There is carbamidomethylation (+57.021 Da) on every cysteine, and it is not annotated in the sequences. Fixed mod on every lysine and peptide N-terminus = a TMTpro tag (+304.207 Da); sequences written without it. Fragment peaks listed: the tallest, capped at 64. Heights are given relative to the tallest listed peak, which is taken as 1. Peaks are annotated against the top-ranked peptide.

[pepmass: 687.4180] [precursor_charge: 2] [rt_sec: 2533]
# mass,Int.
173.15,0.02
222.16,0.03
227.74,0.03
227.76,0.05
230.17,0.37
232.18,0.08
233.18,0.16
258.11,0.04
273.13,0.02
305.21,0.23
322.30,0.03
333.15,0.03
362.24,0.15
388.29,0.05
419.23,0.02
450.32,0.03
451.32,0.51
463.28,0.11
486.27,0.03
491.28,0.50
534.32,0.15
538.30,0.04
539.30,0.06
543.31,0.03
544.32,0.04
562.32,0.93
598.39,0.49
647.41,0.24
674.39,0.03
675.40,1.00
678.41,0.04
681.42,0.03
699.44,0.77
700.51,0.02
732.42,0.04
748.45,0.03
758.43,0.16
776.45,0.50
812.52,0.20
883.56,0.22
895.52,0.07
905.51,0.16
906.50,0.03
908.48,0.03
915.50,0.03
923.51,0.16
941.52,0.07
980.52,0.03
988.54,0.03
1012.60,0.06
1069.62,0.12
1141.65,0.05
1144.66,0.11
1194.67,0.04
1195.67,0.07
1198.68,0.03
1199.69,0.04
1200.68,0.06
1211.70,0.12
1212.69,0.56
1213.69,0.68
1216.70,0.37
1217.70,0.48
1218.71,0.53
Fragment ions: 451.32 y1 +K | 598.39 y2 +F | 699.44 y3 +T | 812.52 y4 +I | 883.56 y5 +A | 1012.60 y6 +E | 362.24 b1 +G | 491.28 b2 +E | 562.32 b3 +A | 675.40 b4 +I | 776.45 b5 +T | 923.51 b6 +F | 681.42 y3-18 | 758.43 b5-18 | 905.51 b6-18 | 463.28 a2 | 534.32 a3 | 647.41 a4 | 748.45 a5 | 895.52 a6 | 678.41 precursor-18^2+ | 305.21 tag ion
Top hit: GEAITFK (confidence 99%)
PTMs: only the fixed ones; Calculated monoisotopic mass: 1372.8211 Da; Precursor error: +0.2 ppm; Backbone bonds with an ion: 6 of 6; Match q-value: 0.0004; Taxon: Homo sapiens; Measured neutral mass: 1372.821 Da; Order not fixed by the main ion series: none

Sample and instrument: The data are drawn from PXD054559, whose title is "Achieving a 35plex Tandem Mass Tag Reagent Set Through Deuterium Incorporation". The sample is from Homo sapiens. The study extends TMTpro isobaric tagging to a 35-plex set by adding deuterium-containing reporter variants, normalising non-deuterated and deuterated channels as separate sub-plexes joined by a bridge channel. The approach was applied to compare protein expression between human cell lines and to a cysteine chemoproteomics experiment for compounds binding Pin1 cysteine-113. The sample: material: cells. The peptides come from proteins digested with trypsin. Ions fragmented via HCD.